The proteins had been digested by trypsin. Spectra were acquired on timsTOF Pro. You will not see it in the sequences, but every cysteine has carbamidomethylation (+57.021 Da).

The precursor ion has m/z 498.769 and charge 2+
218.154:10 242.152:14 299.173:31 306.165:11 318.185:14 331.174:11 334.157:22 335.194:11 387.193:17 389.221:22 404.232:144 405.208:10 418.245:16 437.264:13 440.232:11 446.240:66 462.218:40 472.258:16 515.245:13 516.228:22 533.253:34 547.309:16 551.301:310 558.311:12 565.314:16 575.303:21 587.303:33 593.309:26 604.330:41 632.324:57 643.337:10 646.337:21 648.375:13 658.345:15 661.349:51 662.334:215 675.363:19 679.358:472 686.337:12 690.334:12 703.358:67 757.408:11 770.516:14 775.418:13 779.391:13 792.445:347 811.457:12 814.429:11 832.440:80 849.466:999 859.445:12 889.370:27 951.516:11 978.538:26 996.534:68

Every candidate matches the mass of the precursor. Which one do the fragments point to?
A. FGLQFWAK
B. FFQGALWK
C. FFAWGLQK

The answer is A. Matched b and y ions by option: 10 for A, 1 for B and 1 for C.

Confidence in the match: 0.99
Ions assigned:
218.154: y2
404.232: y3
551.301: y4
679.358: y5
792.445: y6
849.466: y7
318.185: b3
446.240: b4
593.309: b5
779.391: b6
662.334: y5-NH3
775.418: y6-NH3
832.440: y7-NH3
575.303: b5-H2O
418.245: a4
565.314: a5
996.534: precursor
242.152: internal-LQ
299.173: internal-GLQ
334.157: internal-FW
389.221: internal-LQF
462.218: internal-QFW
533.253: internal-QFWA